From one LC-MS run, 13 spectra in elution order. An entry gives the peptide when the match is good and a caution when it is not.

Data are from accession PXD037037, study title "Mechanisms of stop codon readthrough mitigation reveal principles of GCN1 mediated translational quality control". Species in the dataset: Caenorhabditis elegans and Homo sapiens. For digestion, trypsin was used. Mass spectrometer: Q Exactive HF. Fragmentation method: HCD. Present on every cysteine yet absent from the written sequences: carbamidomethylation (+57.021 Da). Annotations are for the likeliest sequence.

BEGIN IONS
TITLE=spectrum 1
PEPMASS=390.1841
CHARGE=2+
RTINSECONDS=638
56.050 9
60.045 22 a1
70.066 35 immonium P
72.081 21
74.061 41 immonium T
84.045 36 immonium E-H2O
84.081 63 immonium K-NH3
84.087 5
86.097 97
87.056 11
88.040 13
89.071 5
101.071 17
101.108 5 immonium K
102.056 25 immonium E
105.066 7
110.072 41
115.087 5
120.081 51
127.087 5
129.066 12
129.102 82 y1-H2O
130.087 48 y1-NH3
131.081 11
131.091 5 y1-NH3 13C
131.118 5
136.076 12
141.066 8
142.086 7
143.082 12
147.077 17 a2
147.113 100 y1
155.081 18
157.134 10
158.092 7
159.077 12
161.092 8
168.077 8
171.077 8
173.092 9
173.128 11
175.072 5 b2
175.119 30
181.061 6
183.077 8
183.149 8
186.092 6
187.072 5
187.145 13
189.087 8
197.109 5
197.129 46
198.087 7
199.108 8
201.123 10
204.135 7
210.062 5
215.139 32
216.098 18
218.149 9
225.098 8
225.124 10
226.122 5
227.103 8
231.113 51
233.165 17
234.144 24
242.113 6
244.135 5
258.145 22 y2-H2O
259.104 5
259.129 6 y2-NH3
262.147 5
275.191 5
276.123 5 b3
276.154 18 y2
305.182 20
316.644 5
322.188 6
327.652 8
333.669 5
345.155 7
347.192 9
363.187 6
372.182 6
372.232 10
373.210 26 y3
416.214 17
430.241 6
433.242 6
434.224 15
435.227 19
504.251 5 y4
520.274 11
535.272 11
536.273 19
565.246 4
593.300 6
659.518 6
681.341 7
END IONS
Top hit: SSTMPEK [moderate, 75%] or none of these [very weak, 25%]

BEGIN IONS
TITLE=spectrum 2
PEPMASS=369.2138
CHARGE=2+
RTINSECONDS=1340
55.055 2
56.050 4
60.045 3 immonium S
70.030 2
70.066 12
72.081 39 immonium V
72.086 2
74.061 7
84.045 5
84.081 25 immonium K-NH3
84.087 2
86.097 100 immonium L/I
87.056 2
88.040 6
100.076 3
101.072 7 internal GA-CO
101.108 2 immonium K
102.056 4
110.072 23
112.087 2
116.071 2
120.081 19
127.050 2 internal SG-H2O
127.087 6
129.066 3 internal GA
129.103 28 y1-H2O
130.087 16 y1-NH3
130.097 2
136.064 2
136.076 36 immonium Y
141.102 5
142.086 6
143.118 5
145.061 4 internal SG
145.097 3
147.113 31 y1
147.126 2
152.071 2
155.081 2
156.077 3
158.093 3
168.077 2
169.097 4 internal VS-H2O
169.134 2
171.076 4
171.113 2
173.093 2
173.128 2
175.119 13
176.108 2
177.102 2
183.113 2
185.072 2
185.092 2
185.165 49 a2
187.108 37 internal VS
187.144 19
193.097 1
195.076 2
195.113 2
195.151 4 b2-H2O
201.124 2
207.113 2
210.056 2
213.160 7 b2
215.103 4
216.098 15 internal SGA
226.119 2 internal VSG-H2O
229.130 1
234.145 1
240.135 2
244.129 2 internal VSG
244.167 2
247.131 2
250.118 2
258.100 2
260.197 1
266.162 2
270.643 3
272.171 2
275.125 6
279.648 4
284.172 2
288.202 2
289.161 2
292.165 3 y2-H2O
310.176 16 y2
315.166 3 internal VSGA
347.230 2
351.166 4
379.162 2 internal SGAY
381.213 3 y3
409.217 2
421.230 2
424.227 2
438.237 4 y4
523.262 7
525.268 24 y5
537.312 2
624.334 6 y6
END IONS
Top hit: LVSGAYK [strong, 95%]
Theoretical neutral mass: 736.4119 Da
Bond coverage: 6 of 6
Organism: Caenorhabditis elegans
Order taken from the database: none

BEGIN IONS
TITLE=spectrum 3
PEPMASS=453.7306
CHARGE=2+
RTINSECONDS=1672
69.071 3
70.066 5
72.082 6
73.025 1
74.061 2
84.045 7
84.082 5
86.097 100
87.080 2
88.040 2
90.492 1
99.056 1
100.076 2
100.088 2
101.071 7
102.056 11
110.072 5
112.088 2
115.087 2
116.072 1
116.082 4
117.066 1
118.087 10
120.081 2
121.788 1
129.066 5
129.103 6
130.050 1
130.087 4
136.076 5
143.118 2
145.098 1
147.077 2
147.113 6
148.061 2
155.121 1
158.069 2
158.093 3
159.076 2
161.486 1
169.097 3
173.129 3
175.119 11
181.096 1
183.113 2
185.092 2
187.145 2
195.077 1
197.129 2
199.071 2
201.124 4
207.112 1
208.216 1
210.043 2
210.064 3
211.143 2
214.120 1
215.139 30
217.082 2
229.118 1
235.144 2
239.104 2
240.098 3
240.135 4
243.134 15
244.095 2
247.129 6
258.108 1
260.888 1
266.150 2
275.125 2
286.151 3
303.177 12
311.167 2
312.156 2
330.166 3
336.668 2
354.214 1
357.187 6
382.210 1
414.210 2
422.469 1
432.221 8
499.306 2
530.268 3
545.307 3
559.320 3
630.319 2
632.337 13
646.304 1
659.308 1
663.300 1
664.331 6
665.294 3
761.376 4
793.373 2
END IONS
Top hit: no peptide assigned

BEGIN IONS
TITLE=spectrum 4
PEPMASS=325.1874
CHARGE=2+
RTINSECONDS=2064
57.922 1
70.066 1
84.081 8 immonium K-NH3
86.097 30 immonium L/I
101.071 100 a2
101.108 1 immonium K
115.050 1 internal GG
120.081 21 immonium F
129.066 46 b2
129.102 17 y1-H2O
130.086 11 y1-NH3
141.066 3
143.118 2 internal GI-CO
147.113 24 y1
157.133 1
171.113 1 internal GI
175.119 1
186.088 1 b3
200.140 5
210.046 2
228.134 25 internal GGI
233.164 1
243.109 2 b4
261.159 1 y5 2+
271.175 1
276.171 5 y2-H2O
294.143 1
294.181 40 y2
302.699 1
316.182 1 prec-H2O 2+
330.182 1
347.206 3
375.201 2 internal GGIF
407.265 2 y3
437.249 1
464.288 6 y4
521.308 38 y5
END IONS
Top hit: GAGGIFK [strong, 85%] or none of these [very weak, 15%]
Theoretical neutral mass: 648.3595 Da
Bond coverage: 5 of 6
Organism: Caenorhabditis elegans
Order taken from the database: G1-A2

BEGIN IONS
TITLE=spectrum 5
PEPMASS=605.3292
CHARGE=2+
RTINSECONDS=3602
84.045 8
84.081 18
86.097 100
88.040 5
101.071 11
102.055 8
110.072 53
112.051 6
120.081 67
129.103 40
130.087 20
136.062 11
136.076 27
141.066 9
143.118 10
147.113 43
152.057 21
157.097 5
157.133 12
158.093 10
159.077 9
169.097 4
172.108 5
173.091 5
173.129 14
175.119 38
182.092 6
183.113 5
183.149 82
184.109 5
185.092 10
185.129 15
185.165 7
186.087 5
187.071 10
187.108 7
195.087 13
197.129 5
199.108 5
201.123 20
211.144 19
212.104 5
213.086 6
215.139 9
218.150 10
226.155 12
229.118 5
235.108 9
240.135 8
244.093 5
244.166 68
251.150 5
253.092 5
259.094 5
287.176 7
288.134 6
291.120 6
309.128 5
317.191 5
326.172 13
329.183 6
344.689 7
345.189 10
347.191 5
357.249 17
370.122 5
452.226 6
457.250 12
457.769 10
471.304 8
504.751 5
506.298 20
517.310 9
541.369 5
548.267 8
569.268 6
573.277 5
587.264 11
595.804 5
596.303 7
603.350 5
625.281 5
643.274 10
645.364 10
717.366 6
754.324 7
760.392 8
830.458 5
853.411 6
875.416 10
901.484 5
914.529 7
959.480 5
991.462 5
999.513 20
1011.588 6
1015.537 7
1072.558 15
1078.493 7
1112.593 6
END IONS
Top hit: unknown

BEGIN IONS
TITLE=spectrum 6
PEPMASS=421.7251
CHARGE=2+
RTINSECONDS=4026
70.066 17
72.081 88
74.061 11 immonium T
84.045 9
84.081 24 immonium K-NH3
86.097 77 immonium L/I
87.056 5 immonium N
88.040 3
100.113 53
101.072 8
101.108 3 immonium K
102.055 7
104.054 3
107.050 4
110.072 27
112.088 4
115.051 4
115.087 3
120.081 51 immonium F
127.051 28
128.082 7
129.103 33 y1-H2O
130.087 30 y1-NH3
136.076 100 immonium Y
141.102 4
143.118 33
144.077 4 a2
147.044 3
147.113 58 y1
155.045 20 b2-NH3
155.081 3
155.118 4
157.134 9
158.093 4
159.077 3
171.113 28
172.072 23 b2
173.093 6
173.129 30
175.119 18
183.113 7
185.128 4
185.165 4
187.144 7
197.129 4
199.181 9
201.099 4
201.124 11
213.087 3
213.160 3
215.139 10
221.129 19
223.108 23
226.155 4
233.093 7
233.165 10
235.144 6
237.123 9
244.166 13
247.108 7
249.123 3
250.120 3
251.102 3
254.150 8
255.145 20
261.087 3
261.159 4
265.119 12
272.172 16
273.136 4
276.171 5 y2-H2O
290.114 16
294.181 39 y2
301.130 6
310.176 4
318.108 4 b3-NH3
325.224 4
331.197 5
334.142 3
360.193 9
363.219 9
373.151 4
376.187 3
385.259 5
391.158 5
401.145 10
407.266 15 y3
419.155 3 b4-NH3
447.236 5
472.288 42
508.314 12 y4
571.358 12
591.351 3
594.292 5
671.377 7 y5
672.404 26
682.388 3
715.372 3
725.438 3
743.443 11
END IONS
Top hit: GNYTLFK [moderate, 80%] or none of these [very weak, 20%]
Likely also present: VATVSLPR (2+), giving b2 171.113, y1 175.119, y2 272.172, y3 385.259, y4 472.288, y5 571.358, y6 672.404, y7 743.443

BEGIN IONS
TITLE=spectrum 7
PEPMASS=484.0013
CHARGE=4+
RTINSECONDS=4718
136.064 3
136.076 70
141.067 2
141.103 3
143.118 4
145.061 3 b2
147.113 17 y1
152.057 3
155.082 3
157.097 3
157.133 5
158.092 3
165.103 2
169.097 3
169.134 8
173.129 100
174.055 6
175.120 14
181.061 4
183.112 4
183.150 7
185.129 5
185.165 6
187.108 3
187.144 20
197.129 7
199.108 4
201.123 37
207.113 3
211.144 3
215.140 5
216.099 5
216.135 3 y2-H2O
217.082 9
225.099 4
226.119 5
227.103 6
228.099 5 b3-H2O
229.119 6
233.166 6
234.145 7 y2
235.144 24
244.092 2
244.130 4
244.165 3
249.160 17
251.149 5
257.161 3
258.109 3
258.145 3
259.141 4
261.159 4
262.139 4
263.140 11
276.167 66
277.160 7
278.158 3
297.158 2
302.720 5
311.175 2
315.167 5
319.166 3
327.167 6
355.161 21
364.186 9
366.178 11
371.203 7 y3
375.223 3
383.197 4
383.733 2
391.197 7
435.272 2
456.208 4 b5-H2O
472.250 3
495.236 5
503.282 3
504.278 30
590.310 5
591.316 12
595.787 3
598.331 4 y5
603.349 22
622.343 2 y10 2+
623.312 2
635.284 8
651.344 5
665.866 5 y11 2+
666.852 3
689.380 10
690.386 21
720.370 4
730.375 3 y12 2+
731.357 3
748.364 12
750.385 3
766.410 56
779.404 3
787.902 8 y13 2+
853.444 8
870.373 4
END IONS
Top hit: GSTIDESQRFTINLHSK [strong, 90%]
Theoretical neutral mass: 1931.9701 Da
Bond coverage: 9 of 16
Organism: Caenorhabditis elegans
Order taken from the database: G1-S2, T3-I4, Q8-I12, N13-L14

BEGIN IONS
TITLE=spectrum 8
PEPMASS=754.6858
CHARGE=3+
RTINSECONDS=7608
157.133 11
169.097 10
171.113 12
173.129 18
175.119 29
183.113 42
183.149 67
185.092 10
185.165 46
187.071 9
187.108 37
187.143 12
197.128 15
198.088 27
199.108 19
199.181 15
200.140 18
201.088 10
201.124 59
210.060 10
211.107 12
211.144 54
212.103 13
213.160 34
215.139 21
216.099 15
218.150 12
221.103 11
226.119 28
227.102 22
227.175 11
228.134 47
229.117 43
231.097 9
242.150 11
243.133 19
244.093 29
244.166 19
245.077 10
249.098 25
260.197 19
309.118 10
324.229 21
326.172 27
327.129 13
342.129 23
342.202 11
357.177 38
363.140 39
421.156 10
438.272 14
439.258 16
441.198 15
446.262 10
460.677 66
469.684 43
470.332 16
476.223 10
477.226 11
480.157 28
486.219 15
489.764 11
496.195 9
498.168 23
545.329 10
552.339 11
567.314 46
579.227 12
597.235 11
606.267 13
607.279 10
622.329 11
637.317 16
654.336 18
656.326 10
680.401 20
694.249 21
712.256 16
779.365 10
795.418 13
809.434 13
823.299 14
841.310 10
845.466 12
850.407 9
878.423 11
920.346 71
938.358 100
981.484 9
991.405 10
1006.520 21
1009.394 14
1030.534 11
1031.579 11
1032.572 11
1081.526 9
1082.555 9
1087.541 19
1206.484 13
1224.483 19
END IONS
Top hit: no reliable match

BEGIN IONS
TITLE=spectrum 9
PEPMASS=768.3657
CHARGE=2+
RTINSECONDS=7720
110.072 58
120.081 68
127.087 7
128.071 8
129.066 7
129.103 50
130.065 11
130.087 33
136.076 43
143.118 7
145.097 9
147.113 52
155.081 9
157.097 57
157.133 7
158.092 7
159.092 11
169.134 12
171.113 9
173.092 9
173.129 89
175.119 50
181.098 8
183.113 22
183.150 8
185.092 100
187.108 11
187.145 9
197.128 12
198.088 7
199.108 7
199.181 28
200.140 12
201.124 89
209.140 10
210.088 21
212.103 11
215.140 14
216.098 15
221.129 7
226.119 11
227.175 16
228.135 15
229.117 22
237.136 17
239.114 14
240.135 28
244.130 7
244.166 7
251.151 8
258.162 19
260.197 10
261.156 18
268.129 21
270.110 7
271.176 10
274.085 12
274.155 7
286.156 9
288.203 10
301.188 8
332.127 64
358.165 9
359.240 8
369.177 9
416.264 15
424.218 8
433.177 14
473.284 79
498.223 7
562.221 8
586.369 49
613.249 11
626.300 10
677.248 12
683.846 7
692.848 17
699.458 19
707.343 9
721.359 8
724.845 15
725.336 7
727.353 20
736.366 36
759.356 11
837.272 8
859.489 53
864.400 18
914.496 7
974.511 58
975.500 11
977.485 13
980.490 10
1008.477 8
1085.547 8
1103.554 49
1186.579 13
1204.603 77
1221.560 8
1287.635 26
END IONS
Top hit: no reliable match

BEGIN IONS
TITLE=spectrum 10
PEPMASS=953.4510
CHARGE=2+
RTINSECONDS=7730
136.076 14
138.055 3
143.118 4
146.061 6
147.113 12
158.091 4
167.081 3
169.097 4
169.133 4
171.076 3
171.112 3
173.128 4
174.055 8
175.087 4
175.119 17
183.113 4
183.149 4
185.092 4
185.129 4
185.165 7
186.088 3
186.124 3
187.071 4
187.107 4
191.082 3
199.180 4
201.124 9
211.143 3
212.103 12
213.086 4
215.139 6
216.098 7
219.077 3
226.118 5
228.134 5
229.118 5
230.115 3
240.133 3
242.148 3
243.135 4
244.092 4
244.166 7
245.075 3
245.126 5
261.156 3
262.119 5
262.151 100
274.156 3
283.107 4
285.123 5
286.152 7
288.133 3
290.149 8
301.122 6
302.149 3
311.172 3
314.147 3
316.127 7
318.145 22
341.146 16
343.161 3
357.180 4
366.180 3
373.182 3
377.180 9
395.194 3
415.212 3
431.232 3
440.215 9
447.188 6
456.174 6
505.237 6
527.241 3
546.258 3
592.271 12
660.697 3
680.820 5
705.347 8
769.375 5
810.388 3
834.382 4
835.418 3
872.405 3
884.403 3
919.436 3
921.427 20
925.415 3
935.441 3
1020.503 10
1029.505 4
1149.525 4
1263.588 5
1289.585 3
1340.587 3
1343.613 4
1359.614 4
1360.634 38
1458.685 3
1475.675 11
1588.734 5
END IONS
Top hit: unassigned

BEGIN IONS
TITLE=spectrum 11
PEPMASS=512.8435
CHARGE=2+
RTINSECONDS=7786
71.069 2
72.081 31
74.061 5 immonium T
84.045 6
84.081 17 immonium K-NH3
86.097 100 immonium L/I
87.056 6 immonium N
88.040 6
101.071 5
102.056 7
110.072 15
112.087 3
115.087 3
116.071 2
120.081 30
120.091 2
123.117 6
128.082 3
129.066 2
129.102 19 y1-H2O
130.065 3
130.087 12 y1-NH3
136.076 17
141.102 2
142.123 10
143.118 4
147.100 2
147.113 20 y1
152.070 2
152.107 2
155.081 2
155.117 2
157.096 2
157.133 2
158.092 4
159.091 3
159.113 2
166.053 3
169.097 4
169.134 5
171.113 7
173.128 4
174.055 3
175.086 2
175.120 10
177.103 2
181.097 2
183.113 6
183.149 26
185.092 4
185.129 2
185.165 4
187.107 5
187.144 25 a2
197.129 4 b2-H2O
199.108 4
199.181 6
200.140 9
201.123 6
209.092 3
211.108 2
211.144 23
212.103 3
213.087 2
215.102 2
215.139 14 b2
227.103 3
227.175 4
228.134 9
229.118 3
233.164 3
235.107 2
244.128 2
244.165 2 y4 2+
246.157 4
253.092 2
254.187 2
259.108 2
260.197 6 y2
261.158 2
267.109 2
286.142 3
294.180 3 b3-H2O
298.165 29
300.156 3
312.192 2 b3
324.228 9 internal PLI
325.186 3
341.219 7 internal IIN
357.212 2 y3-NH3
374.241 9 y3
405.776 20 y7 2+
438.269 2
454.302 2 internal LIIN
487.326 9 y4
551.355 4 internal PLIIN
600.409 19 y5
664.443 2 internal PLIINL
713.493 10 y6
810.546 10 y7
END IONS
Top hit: ITPLIINLK [very strong, 98%]
Theoretical neutral mass: 1023.6692 Da
Bond coverage: 7 of 8
Organism: Caenorhabditis elegans
Order taken from the database: I1-T2

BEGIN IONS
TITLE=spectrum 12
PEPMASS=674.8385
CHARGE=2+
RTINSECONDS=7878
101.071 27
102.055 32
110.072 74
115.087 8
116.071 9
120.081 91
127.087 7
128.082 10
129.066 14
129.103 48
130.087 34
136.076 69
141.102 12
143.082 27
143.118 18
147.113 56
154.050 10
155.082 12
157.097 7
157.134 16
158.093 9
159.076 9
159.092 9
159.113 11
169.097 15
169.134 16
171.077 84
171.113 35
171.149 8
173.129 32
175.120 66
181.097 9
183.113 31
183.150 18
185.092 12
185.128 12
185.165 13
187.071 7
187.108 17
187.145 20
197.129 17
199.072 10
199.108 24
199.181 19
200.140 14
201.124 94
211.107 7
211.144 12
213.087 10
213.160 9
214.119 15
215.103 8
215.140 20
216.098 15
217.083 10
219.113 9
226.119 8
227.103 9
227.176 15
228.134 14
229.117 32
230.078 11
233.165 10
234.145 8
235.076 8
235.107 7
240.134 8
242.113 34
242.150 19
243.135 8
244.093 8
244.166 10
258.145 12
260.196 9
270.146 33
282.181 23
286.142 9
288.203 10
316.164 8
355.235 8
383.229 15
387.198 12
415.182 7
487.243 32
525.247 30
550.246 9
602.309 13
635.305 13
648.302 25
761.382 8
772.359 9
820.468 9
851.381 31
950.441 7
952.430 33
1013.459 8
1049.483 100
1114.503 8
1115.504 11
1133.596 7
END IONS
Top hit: unknown

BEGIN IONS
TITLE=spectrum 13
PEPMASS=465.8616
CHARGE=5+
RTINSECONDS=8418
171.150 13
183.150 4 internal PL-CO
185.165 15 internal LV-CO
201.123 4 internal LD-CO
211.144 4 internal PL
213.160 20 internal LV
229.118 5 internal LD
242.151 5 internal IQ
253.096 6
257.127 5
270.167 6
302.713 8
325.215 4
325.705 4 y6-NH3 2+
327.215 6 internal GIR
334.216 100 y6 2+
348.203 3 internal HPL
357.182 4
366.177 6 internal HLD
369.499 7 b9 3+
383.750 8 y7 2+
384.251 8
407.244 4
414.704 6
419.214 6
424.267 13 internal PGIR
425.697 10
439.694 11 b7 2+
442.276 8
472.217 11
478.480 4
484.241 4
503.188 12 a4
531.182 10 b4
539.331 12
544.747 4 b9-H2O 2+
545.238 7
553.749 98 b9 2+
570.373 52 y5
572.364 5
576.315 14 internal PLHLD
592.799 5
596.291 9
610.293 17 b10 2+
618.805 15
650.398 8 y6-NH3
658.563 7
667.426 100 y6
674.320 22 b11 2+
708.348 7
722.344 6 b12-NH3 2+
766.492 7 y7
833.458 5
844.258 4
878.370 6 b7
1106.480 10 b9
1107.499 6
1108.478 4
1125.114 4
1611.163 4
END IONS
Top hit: YDDHPLHLDIQLVVPGIRPK [strong, 90%]
Theoretical neutral mass: 2324.2641 Da
Bond coverage: 8 of 19
Organism: Caenorhabditis elegans
Order taken from the database: Y1-H4, P5-H7, L8-D9, L12-V13, G16-K20